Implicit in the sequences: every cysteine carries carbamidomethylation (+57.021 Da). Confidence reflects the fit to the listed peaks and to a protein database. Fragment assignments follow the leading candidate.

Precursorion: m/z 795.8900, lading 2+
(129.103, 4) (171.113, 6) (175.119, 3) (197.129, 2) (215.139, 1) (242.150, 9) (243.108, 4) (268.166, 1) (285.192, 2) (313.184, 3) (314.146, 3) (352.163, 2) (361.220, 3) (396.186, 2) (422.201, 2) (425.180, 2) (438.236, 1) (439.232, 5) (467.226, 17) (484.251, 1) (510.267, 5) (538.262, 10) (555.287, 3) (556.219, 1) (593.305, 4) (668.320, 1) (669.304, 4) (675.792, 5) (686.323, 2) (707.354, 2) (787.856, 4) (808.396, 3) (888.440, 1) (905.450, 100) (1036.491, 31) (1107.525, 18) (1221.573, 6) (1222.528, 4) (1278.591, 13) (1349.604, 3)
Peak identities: y1 = 175.119; y3 = 361.220; y6 = 707.354; y7 = 808.396; y8 = 905.450; y9 = 1036.491; y10 = 1107.525; y11 = 1221.573; y12 = 1278.591; b2 = 171.113; b3 = 242.150; b4 = 313.184; b6 = 484.251; b7 = 555.287; b8 = 686.323; b6-NH3 = 467.226; b7-NH3 = 538.262; b8-H2O = 668.320; b8-NH3 = 669.304; a4 = 285.192; internal AGN = 243.108; internal AAGN = 314.146
Possible identities:
* LGAAGNAMPTSCVSVR - 99%
Modifications: only the fixed ones; Chemical formula: C64H111N21O22S2; Calculated monoisotopic mass: 1589.7654 Da; Share of listed intensity explained: 83%; Bond coverage: 11 of 15; Protein's organism: Nematostella vectensis; Precursor neutral mass: 1589.765 Da; Termini: one end was not made by the enzyme; Stretches of unproven order: L1-G2, S11-V13, S14-V15

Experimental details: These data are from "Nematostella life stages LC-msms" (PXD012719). Organism: Nematostella vectensis. Proteolysis: trypsin. Recorded on Q Exactive. Where isotope peaks gave a fragment's charge, it was converted to its singly charged m/z.